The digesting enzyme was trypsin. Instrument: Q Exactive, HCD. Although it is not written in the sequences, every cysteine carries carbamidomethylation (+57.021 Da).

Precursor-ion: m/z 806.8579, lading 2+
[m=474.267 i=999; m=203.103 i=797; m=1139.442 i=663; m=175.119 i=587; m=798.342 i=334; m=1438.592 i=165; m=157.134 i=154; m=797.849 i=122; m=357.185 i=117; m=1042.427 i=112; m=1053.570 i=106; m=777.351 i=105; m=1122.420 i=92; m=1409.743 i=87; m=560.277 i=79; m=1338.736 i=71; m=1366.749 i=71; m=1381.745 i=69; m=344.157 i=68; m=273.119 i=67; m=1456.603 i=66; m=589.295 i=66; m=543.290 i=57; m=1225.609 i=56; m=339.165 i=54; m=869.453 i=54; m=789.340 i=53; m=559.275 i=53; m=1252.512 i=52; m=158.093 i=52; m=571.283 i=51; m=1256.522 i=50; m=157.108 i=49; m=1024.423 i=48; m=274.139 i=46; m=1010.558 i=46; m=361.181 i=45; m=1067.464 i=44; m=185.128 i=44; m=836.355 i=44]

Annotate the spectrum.
175.119 y1, 361.181 y3, 474.267 y4, 589.295 y5, 836.355 y7, 1256.522 y11, 1456.603 y13, 357.185 b3, 777.351 b7, 1024.423 b9, 1139.442 b10, 1252.512 b11, 1438.592 b13, 157.108 y1-18, 158.093 y1-17, 273.119 y2-17, 344.157 y3-17, 571.283 y5-18, 1122.420 b10-17, 797.849 precursor-18^2+, 798.342 precursor-17^2+, 157.134 internal LA-28, 185.128 internal LA

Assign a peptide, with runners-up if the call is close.
RAEFSGECSN[Deamidated]LADR - almost certain

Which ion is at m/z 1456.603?
Ion: y13. m/z: 1456.603. Corresponds to the last 13 residues (AEFSGECSNLADR), charge 1+.

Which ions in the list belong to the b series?
b3, b7, b9, b10, b11 and b13.